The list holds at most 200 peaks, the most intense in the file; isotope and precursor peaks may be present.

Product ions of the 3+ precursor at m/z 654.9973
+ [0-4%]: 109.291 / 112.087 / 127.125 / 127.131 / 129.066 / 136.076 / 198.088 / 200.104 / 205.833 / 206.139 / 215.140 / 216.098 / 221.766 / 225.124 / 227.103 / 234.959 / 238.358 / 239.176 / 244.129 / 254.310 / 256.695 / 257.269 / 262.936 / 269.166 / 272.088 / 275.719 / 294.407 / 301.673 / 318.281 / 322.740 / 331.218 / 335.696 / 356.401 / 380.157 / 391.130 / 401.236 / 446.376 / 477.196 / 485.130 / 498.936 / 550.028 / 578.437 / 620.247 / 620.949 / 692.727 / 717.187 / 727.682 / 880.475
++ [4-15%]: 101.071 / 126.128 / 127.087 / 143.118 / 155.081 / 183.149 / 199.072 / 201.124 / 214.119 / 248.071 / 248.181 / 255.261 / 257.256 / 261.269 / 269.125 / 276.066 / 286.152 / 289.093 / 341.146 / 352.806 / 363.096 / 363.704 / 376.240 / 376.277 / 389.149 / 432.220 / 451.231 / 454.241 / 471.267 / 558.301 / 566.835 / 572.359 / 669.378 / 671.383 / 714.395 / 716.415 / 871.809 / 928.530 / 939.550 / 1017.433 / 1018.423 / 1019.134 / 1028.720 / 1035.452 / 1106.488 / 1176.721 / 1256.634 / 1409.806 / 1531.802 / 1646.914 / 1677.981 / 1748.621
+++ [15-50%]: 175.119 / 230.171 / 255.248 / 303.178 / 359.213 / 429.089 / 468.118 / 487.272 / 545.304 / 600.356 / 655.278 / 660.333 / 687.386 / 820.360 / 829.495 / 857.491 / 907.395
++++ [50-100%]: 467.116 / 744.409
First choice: (tmt)-EQLSGLAQSC(cam)DIEQR
Chance of being right: 0.99
Modifications: a TMT 6/10/11-plex tag on the N-terminus and carbamidomethylation on C10; Calculated mass: 1961.9679 Da; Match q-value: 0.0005; From protein: Calcium binding and coiled-coil domain 2 (A0A3Q2E2Y1); Taxon: Cyprinodon variegatus; Measured neutral mass: 1961.970 Da
Fragment annotation: Imm-Q = 101.071, Imm-R-17 = 112.087, reporter = 126.128, reporter = 127.125, reporter = 127.131, y(1) = 175.119, internal QS-18 = 198.088, internal AQ = 200.104, internal LS = 201.124, internal QS = 216.098, cleaved tag = 230.171, internal SC(cam) = 248.071, internal C(cam)D = 276.066, y(2)-17 = 286.152, y(2) = 303.178, a(1) = 331.218, b(1) = 359.213, internal SC(cam)D = 363.096, internal C(cam)DI = 389.149, y(3) = 432.220, b(2) = 487.272, y(4) = 545.304, a(3) = 572.359, b(3) = 600.356, y(5) = 660.333, b(4)-18 = 669.378, b(4) = 687.386, a(5) = 716.415, b(5) = 744.409, y(6) = 820.360, a(6) = 829.495, b(6) = 857.491, y(7) = 907.395, b(7) = 928.530, y(8)-18 = 1017.433, y(8)-17 = 1018.423, y(8) = 1035.452, y(9) = 1106.488

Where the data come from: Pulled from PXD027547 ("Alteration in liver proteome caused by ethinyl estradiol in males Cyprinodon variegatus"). The sample under study is from Cyprinodon variegatus. Sample conditions: run type: fraction series; material: liver; sex: male; TMT mix: 5 ethinyl estradiol 100 ng/L pools and 5 solvent control (DMSO) pools; time: 7 days exposure. The digesting enzyme was trypsin. Spectra from LTQ Orbitrap Elite.